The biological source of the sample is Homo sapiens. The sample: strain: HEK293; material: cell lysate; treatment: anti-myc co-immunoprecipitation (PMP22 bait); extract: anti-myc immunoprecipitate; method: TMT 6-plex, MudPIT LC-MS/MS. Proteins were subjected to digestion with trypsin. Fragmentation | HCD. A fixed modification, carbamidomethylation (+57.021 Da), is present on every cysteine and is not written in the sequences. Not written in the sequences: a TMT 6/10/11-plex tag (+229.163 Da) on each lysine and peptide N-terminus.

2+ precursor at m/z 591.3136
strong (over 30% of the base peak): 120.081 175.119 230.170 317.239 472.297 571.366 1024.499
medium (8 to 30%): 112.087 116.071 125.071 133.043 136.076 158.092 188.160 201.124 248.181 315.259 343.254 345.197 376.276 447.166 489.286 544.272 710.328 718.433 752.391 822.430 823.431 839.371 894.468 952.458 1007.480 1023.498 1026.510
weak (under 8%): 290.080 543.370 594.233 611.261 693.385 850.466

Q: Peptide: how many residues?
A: 7 residues long.

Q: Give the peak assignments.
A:
ion	m/z
y1 +R	175.119
y4 +FCE	611.261
y5 +V	710.328
y6 +E	839.371
b1 +I	343.254
b2 +E	472.297
b3 +V	571.366
b4 +F	718.433
y1-17	158.092
y3-17	447.166
y4-17	594.233
a1	315.259
a3	543.370
immonium R-17	112.087
immonium F	120.081
immonium C(cam)	133.043
intact tag	230.170

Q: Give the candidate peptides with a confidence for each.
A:
1. IEVFCER | confident, 99%

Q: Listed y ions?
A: y1, y4, y5 and y6.

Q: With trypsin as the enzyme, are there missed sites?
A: No, none.

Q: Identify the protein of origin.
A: Peptidyl-prolyl cis-trans isomerase-like 3 (PPIL3, Q9H2H8), residues 14 to 20.

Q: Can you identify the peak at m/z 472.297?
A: At m/z 472.297: b2, corresponding to the first 2 residues (IE), charge 1+.